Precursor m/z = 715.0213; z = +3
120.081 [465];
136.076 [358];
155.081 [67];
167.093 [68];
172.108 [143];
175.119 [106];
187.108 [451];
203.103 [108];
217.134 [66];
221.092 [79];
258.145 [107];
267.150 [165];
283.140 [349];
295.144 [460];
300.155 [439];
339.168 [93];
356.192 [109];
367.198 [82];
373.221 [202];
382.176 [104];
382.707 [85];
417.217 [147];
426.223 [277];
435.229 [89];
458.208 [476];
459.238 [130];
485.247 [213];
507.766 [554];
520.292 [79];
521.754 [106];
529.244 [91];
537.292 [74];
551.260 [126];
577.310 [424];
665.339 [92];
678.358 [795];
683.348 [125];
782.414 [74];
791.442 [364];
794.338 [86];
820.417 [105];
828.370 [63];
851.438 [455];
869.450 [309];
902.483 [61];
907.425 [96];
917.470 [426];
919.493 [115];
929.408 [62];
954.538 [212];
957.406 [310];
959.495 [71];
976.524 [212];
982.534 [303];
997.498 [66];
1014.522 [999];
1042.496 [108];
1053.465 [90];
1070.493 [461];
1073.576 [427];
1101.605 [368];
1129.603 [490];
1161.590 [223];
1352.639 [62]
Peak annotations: y1 (175.119); y3 (373.221); y4 (520.292); y5 (577.310); y6 (678.358); y7 (791.442); y8 (919.493); y9 (976.524); y10 (1073.576); y10^2+ (537.292); b2 (221.092); b7 (828.370); b8 (957.406); b9 (1070.493); y3-NH3 (356.192); y8-NH3 (902.483); y9-NH3 (959.495); y16-H2O^2+ (917.470); b9-NH3 (1053.465); a8 (929.408); a9 (1042.496); internal-PGQ (283.140); internal-ADI (300.155); internal-IH[Carbamidomethyl]NE (551.260); imm(F) (120.081); imm(Y) (136.076)
Sequence: YGADIH[Carbamidomethyl]NELPGQITGFPTR [0.45] or YGAD[Carbamidomethyl]IHNELPGQITGFPTR [0.10] or [Carbamidomethyl]-YGADIHNELPGQITGFPTR [0.05] or YGADIHNE[Carbamidomethyl]LPGQITGFPTR [0.05]
The fragments leave the site open.

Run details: Sampled organism(s): Saccharomyces cerevisiae. The sample: material: affinity-purified protein complexes from cell lysate; medium: YPD rich medium; time: grown to OD600 1.0; extract: anti-FLAG or IgG bead affinity purification, on-bead trypsin digest. The sample was digested using trypsin. Mass spectrometer Q Exactive HF, fragmentation HCD.